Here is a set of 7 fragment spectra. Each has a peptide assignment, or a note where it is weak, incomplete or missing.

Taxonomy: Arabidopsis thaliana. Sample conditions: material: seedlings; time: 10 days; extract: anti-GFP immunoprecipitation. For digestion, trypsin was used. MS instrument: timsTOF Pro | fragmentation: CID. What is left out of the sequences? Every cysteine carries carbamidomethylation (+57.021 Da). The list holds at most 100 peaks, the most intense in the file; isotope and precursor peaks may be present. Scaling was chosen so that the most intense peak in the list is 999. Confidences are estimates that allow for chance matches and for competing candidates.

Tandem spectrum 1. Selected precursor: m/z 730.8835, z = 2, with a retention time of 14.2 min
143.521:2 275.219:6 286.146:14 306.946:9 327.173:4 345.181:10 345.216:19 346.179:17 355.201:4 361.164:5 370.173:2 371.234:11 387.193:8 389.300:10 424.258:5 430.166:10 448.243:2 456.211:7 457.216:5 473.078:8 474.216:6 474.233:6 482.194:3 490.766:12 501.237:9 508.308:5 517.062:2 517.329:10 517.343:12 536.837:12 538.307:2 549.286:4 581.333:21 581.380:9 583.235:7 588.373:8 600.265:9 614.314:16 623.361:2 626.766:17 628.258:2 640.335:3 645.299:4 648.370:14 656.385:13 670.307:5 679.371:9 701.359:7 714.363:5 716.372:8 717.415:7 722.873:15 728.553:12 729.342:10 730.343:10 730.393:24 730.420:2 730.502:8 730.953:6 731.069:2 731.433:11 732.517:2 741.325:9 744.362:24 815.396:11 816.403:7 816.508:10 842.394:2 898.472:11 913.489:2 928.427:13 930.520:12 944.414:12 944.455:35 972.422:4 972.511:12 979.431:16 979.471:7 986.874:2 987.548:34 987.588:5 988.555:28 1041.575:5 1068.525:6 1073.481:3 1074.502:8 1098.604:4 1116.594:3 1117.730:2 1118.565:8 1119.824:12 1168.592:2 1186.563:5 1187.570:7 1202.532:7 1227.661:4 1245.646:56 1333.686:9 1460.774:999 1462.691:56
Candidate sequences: {"SKEEGNVAEELKK": "90%"}
Calculated monoisotopic mass: 1459.7518 Da
Precursor error: +0.4 ppm
Explained intensity: 65%
Bond coverage: 10 of 12
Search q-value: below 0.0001
Observed mass: 1459.752 Da
Residues the ladder does not order: S1-K2
Interpreted peaks: 517.343 (y(4)) | 717.415 (y(6)) | 930.520 (y(8)) | 987.548 (y(9)) | 1116.594 (y(10)) | 1245.646 (y(11)) | 345.181 (b(3)) | 474.216 (b(4)) | 645.299 (b(6)) | 744.362 (b(7)) | 815.396 (b(8)) | 944.414 (b(9)) | 1073.481 (b(10)) | 1186.563 (b(11)) | 913.489 (y(8)-NH3) | 1098.604 (y(10)-H2O) | 614.314 (y(11)-H2O++) | 327.173 (b(3)-H2O) | 456.211 (b(4)-H2O) | 628.258 (b(6)-NH3) | 1460.774 (precursor) | 816.403 (b(8) 13C) | 988.555 (y(9) 13C)

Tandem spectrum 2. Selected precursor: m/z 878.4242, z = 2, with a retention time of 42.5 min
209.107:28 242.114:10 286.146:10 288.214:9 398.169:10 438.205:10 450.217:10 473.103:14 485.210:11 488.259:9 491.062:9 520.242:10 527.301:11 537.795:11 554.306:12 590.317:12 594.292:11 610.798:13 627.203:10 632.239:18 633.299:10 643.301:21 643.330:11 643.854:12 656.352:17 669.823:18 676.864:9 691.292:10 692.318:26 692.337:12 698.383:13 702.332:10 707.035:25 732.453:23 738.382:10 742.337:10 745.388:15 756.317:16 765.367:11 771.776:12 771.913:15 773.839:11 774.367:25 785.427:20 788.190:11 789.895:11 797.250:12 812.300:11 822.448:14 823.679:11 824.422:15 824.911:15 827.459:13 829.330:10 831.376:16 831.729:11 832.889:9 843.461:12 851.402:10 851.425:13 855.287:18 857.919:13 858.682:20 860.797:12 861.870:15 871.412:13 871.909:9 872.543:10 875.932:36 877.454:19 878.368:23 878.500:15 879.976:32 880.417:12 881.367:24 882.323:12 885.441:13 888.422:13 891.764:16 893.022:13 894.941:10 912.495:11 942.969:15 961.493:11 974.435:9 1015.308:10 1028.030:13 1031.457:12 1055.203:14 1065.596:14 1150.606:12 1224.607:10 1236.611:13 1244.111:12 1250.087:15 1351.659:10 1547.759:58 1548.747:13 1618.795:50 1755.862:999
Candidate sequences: {"HAPDVGDFSANIEDIR": "60%"}
Observed mass: 1754.834 Da
Interpreted peaks: 1236.611 (y(11)) | 1547.759 (y(14)) | 1618.795 (y(15)) | 209.107 (b(2)) | 692.318 (b(7)) | 765.367 (y(14)-H2O++) | 1755.862 (precursor)

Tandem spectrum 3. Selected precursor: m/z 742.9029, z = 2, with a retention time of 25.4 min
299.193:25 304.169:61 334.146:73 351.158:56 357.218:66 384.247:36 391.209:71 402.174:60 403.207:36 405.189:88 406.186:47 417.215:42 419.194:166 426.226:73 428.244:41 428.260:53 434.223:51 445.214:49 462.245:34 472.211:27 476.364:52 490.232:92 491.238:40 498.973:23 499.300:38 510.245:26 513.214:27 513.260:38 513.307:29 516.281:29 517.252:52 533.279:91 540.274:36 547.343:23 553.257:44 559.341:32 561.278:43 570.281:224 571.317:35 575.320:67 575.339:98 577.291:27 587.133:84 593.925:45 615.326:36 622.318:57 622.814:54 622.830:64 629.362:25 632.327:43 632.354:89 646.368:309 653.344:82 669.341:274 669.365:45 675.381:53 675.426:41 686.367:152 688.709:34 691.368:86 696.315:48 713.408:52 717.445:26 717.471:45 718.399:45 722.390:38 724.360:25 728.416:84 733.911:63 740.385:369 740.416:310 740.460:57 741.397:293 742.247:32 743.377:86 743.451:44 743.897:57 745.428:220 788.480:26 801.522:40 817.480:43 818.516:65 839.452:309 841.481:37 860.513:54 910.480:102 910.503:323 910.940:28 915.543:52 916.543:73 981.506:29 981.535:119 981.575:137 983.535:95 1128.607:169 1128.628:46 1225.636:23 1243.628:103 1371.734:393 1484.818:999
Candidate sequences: {"IKDFAAVAVGSNHR": "99%"}
Calculated monoisotopic mass: 1483.7896 Da
Precursor error: +1.1 ppm
Explained intensity: 49%
Bond coverage: 11 of 13
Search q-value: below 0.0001
Observed mass: 1483.791 Da
Residues the ladder does not order: N12-R14
Interpreted peaks: 426.226 (y(3)) | 513.260 (y(4)) | 570.281 (y(5)) | 669.341 (y(6)) | 740.385 (y(7)) | 839.452 (y(8)) | 910.480 (y(9)) | 981.535 (y(10)) | 1128.607 (y(11)) | 1243.628 (y(12)) | 622.318 (y(12)++) | 1371.734 (y(13)) | 686.367 (y(13)++) | 357.218 (b(3)) | 575.320 (b(5)) | 646.368 (b(6)) | 745.428 (b(7)) | 915.543 (b(9)) | 553.257 (y(5)-NH3) | 722.390 (y(7)-H2O) | 1225.636 (y(12)-H2O) | 728.416 (b(7)-NH3) | 733.911 (precursor-H2O++) | 1484.818 (precursor) | 334.146 (DFA internal)

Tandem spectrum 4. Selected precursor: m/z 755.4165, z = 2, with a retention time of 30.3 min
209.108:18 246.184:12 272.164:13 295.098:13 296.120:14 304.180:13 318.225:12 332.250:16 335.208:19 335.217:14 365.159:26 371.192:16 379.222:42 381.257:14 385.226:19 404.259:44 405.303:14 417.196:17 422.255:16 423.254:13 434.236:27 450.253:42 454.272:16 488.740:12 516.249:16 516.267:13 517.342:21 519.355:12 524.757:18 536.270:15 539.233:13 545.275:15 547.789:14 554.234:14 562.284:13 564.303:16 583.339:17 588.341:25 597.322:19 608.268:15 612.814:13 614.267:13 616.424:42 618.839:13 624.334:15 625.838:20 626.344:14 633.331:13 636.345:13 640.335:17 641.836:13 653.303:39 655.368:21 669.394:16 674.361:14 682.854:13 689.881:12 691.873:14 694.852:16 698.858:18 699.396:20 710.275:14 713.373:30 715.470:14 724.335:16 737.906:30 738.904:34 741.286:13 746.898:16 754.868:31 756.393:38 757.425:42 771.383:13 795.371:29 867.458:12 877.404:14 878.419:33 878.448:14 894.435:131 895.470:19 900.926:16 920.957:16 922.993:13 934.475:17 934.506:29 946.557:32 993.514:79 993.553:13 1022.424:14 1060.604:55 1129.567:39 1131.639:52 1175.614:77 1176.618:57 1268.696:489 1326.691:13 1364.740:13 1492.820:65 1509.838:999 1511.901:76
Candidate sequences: {"LQHANCAVVLSAVK": "99%"}
Calculated monoisotopic mass: 1508.8133 Da
Precursor error: +3.4 ppm
Explained intensity: 62%
Bond coverage: 11 of 13
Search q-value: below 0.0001
Observed mass: 1508.818 Da
Residues the ladder does not order: L1-Q2, V13-K14
Interpreted peaks: 246.184 (y(2)) | 404.259 (y(4)) | 517.342 (y(5)) | 715.470 (y(7)) | 946.557 (y(9)) | 1060.604 (y(10)) | 1131.639 (y(11)) | 1268.696 (y(12)) | 379.222 (b(3)) | 450.253 (b(4)) | 564.303 (b(5)) | 724.335 (b(6)) | 795.371 (b(7)) | 894.435 (b(8)) | 993.514 (b(9)) | 597.322 (b(11)++) | 625.838 (y(12)-H2O++) | 689.881 (y(13)-H2O++) | 877.404 (b(8)-NH3) | 488.740 (b(9)-NH3++) | 1175.614 (b(11)-H2O) | 624.334 (b(12)-NH3++) | 422.255 (a(4)) | 746.898 (precursor-NH3++) | 1509.838 (precursor) | 272.164 (LSA internal) | 626.344 (y(12)-H2O++ 13C) | 1176.618 (b(11)-H2O 13C)

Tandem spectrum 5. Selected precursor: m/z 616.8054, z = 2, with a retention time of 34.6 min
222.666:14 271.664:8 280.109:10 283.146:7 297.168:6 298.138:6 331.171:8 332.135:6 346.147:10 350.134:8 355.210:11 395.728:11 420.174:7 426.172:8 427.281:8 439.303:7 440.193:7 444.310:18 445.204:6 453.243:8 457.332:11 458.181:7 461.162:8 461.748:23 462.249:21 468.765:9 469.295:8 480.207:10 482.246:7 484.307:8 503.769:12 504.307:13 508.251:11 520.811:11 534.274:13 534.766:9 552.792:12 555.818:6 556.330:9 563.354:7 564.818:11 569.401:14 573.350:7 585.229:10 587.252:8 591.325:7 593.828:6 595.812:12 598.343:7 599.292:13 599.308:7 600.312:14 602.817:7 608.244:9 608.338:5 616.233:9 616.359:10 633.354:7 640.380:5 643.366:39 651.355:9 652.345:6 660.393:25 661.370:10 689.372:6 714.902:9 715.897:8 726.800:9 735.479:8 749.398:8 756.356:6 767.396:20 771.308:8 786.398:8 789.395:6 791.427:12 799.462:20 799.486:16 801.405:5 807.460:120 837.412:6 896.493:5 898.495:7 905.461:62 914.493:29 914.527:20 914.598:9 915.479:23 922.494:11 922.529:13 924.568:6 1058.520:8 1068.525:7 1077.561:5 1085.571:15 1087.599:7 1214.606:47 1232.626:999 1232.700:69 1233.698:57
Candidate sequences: {"FYDFSEIRR": "90%"}
Calculated monoisotopic mass: 1231.5986 Da
Precursor error: -1.9 ppm
Explained intensity: 14%
Bond coverage: 4 of 8
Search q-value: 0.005
Observed mass: 1231.596 Da
Residues the ladder does not order: F1-Y2, F4-S5, I7-R9
Interpreted peaks: 444.310 (y(3)) | 573.350 (y(4)) | 807.460 (y(6)) | 461.748 (y(7)++) | 426.172 (b(3)) | 427.281 (y(3)-NH3) | 556.330 (y(4)-NH3) | 905.461 (y(7)-NH3) | 1068.525 (y(8)-NH3) | 534.274 (y(8)-H2O++) | 534.766 (y(8)-NH3++) | 771.308 (b(6)-H2O) | 283.146 (a(2)) | 462.249 (y(7)++ 13C)

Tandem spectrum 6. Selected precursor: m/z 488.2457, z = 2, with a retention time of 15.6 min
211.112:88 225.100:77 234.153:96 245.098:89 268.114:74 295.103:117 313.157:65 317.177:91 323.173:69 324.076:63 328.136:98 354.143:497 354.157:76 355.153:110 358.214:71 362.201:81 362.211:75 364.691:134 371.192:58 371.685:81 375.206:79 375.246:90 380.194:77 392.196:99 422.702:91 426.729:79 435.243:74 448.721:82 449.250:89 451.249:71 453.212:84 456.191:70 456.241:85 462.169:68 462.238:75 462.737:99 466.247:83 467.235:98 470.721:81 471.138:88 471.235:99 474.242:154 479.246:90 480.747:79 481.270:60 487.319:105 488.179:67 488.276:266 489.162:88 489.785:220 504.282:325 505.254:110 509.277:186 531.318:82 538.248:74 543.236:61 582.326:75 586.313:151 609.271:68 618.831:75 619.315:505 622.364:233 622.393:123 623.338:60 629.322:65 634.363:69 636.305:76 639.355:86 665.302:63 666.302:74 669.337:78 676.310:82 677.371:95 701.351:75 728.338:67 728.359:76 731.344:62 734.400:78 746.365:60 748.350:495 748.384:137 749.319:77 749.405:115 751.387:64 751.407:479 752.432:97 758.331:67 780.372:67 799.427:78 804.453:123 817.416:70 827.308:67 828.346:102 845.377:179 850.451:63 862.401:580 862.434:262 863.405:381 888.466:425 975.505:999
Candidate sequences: {"SHELFNTK": "99%"}
Calculated monoisotopic mass: 974.4821 Da
Precursor error: -5.4 ppm
Explained intensity: 25%
Bond coverage: 6 of 7
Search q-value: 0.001
Observed mass: 974.477 Da
Residues the ladder does not order: T7-K8
Interpreted peaks: 362.211 (y(3)) | 509.277 (y(4)) | 622.364 (y(5)) | 751.407 (y(6)) | 888.466 (y(7)) | 225.100 (b(2)) | 354.143 (b(3)) | 467.235 (b(4)) | 728.338 (b(6)) | 479.246 (precursor-H2O++) | 975.505 (precursor)

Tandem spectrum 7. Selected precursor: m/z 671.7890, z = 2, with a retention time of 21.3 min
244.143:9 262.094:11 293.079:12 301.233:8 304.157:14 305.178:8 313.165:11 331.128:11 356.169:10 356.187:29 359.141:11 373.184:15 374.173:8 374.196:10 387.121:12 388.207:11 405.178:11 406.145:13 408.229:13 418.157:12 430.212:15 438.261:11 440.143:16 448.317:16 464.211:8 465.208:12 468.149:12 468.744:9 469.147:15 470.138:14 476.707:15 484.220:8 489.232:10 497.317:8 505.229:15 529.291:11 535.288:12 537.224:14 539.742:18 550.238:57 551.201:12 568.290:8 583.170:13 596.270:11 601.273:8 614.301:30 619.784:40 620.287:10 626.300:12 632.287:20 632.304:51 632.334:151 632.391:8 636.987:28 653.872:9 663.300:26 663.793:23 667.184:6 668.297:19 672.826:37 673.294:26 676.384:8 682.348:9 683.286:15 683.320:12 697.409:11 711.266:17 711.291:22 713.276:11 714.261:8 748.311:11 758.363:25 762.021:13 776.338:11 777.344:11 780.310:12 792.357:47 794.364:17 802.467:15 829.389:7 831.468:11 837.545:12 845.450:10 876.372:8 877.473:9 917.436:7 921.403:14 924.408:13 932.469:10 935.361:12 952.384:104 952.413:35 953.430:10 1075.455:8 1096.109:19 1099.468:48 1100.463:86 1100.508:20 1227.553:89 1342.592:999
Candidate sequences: {"DKFCCPICSR": "99%"}
Calculated monoisotopic mass: 1341.5628 Da
Precursor error: +0.5 ppm
Explained intensity: 14%
Bond coverage: 6 of 9
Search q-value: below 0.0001
Observed mass: 1341.563 Da
Residues the ladder does not order: P6-I7, C8-R10
Interpreted peaks: 792.357 (y(6)) | 952.384 (y(7)) | 1099.468 (y(8)) | 550.238 (y(8)++) | 1227.553 (y(9)) | 711.266 (b(5)) | 921.403 (b(7)) | 244.143 (y(2)-H2O) | 935.361 (y(7)-NH3) | 374.173 (b(3)-NH3)